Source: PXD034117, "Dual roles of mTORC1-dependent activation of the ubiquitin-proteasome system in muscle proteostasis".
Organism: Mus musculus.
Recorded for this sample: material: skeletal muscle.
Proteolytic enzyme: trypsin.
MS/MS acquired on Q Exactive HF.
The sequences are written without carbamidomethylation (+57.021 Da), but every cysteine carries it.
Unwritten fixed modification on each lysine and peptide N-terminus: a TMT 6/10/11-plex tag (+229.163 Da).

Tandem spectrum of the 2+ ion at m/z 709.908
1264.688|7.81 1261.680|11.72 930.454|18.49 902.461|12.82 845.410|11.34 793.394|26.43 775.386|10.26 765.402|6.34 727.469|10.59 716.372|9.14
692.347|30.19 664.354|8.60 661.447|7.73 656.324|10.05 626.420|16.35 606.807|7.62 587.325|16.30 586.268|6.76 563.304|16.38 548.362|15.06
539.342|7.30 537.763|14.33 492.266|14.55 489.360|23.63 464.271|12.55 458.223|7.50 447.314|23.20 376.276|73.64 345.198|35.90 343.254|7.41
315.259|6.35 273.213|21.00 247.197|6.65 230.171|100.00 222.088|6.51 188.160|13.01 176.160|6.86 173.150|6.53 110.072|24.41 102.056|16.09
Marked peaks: 102.056: immonium E, 110.072: immonium H, 230.171: whole tag, 345.198: b1, 376.276: y1, 489.360: y2, 492.266: b2, 563.304: b3, 626.420: y3, 664.354: a4, 692.347: b4, 727.469: y4, 765.402: a5, 775.386: b5-H2O, 793.394: b5, 902.461: a6, 930.454: b6
Possible peptides: {"DFAETHIK": "99%"}
Chemical formula: C59[13C]8H105N13[15N]2O18
Monoisotopic mass: 1417.7971 Da
Order taken from the database: none